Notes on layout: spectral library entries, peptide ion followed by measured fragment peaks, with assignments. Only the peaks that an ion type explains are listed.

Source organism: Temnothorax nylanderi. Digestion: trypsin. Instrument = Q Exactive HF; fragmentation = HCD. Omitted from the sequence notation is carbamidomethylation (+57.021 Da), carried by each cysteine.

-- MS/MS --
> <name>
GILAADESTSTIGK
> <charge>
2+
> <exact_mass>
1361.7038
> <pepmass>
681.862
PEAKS
"143.118","99" = a2
"147.113","14" = y1
"171.113","69" = b2
"186.125","7" = y2-18
"204.134","38" = y2
"258.108","9" = internal-AAD
"272.161","7" = internal-TIG
"284.199","73" = b3
"317.220","19" = y3
"332.108","7" = internal-DES
"355.236","17" = b4
"418.267","18" = y4
"505.299","17" = y5
"606.347","16" = y6
"693.379","34" = y7
"804.417","8" = y8-18
"822.416","29" = y8
"937.450","63" = y9
"1008.486","100" = y10
"1079.523","88" = y11
"1192.605","21" = y12
Confidence: 99%

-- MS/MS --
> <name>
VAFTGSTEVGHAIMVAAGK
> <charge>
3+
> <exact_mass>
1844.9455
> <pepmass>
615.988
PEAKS
"171.113","98" = b2
"186.123","23" = y2-18
"204.134","55" = y2
"258.145","100" = y3-17
"275.172","47" = y3
"346.209","37" = y4
"477.772","34" = y10^2
"576.310","26" = y6
"689.405","27" = y7
"714.369","61" = y15^2
"760.439","37" = y8
"764.899","33" = y16^2
"874.422","18" = b9-18
"954.526","58" = y10
Confidence: 99%

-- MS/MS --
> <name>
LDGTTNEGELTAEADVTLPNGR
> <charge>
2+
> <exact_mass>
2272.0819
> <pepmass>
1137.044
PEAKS
"175.120","8" = y1
"183.150","8" = internal-LP-28
"211.145","7" = internal-LP
"229.118","5" = b2
"232.142","6" = y2
"274.105","5" = internal-DGT
"286.141","5" = b3
"369.176","10" = b4-18
"426.212","11" = y4-17
"443.236","100" = y4
"556.320","22" = y5
"657.371","31" = y6
"756.436","27" = y7
"871.474","20" = y8
"942.495","29" = y9
"1071.546","33" = y10
"1142.583","68" = y11
Confidence: 90%

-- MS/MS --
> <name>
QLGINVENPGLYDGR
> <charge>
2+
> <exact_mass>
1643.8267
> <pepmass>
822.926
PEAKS
"175.119","6" = y1
"214.155","44" = a2
"224.141","8" = b2-18
"225.124","13" = b2-17
"228.135","10" = internal-IN
"232.141","61" = y2
"242.150","29" = b2
"281.161","13" = b3-18
"282.144","8" = b3-17
"285.156","20" = internal-GIN
"299.171","30" = b3
"347.169","12" = y3
"395.230","15" = b4-17
"508.283","6" = b5-18
"509.276","11" = b5-17
"510.229","9" = y4
"607.357","10" = b6-18
"608.337","21" = b6-17
"680.335","7" = y6
"777.390","100" = y7
"813.917","41" = precursor-18^2
"874.407","14" = y8-17
"891.431","48" = y8
"1002.473","12" = y9-18
"1003.469","13" = y9-18 iso1
"1020.479","68" = y9
"1119.558","62" = y10
"1233.593","89" = y11
"1346.669","11" = y12
"1403.692","57" = y13
Confidence: 99%